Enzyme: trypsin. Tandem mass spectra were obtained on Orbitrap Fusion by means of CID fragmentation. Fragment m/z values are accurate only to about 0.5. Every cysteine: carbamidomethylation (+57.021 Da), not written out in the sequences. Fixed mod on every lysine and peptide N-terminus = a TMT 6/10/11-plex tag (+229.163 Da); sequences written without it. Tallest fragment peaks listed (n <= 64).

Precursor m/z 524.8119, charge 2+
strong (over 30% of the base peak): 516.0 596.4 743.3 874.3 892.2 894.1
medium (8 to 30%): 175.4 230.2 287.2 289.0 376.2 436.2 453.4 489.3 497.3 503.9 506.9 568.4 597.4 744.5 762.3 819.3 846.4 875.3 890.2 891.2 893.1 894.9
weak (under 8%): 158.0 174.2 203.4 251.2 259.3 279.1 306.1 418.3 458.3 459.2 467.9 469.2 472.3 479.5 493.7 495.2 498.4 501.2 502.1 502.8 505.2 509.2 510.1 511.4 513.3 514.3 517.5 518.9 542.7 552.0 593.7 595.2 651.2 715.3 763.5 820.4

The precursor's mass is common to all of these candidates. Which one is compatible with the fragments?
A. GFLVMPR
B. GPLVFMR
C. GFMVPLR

B = GPLVFMR.

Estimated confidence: firm
Matched peaks:
306.1: y2+
453.4: y3+
762.3: y6+
287.2: b1+
497.3: b3+
596.4: b4+
743.3: b5+
874.3: b6+
158.0: y1-NH3+
289.0: y2-NH3+
436.2: y3-NH3+
469.2: a3+
568.4: a4+
516.0: prec-H2O++
498.4: b3+ iso1
597.4: b4+ iso1
875.3: b6+ iso1